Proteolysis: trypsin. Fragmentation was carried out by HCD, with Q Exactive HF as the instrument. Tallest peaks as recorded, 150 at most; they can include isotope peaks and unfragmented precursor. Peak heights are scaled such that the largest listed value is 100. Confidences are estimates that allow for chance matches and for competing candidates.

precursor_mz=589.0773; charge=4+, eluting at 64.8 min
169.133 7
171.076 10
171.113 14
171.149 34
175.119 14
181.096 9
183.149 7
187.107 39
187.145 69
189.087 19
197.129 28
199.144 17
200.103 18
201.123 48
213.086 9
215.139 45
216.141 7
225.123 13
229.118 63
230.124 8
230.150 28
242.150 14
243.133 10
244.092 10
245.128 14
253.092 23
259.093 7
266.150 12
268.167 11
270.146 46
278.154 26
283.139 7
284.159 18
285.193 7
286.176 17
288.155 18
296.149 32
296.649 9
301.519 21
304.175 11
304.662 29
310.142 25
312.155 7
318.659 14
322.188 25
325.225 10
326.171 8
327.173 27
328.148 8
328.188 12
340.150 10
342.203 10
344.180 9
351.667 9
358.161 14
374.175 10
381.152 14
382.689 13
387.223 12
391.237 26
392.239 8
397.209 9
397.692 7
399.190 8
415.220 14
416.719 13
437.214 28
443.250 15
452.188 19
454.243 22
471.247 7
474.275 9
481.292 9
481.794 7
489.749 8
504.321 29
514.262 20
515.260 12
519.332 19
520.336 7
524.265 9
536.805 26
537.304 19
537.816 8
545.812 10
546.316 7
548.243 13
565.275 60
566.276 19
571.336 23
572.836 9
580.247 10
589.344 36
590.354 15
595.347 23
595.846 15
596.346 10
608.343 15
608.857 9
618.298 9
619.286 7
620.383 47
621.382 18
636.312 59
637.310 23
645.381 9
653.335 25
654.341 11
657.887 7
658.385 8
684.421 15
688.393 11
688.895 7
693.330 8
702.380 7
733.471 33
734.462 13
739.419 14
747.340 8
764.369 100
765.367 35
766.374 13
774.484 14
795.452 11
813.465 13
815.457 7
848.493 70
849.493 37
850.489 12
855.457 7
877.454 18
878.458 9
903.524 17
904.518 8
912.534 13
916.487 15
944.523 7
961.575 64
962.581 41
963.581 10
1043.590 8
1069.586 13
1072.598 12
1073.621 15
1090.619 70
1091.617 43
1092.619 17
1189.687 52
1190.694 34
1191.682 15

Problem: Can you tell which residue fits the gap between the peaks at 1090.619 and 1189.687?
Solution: The peaks are 99.068 apart, matching valine (V) with residue mass 99.068.

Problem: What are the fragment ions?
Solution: 278.154 is y2, 391.237 is y3, 519.332 is y4, 620.383 is y5, 733.471 is y6, 848.493 is y7, 961.575 is y8, 481.292 is y8++, 1090.619 is y9, 545.812 is y9++, 1189.687 is y10, 595.347 is y10++, 688.393 is y12++, 322.188 is b3, 437.214 is b4, 565.275 is b5, 283.139 is b5++, 636.312 is b6, 318.659 is b6++, 764.369 is b7, 382.689 is b7++, 877.454 is b8, 489.749 is b9++, 1072.598 is y9-H2O, 536.805 is y9-H2O++, 304.175 is b3-H2O, 548.243 is b5-NH3, 618.298 is b6-H2O, 619.286 is b6-NH3, 310.142 is b6-NH3++, 747.340 is b7-NH3, 374.175 is b7-NH3++, 524.265 is b10-H2O++, 171.076 is internal TS-H2O, 171.149 is internal VV-CO, 187.107 is internal SV, 187.145 is internal LT-CO, 189.087 is internal TS, 197.129 is internal LT-H2O, 199.144 is internal VV, 200.103 is internal QA, 201.123 is internal VE-CO, 215.139 is internal LT, 225.123 is internal EI-H2O, 229.118 is internal VE, 230.150 is internal TK, 242.150 is internal QL, 243.133 is internal EI, 244.092 is internal DQ, 253.092 is internal HD, 268.167 is internal SVV-H2O, 270.146 is internal TSV-H2O, 286.176 is internal SVV, 288.155 is internal TSV, 328.188 is internal VVE, 340.150 is internal EID-H2O, 342.203 is internal VEI, 358.161 is internal EID, 381.152 is internal HDQ, 387.223 is internal TSVV, 415.220 is internal SVVE, 443.250 is internal IDIT, 452.188 is internal HDQA, 471.247 is internal EIDI, 474.275 is internal TKLM, 216.141 is internal LT iso1, 230.124 is internal VE iso1, 392.239 is y3 iso1, 481.794 is y8++ iso1, 520.336 is y4 iso1, 537.304 is y9-H2O++ iso1, 546.316 is y9++ iso1, 566.276 is b5 iso1, 595.846 is y10++ iso1, 596.346 is y10++ iso2, 621.382 is y5 iso1, 637.310 is b6 iso1, 688.895 is y12++ iso1, 765.367 is b7 iso1, 766.374 is b7 iso2, 849.493 is y7 iso1, 850.489 is y7 iso2, 878.458 is b8 iso1, 962.581 is y8 iso1, 963.581 is y8 iso2, 1091.617 is y9 iso1, 1092.619 is y9 iso2, 1190.694 is y10 iso1

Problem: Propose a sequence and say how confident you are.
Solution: ALHDQAQLTSVVEIDITKLMK, 99%

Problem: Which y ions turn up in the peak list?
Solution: y2, y3, y4, y5, y6, y7, y8, y9, y10 and y12.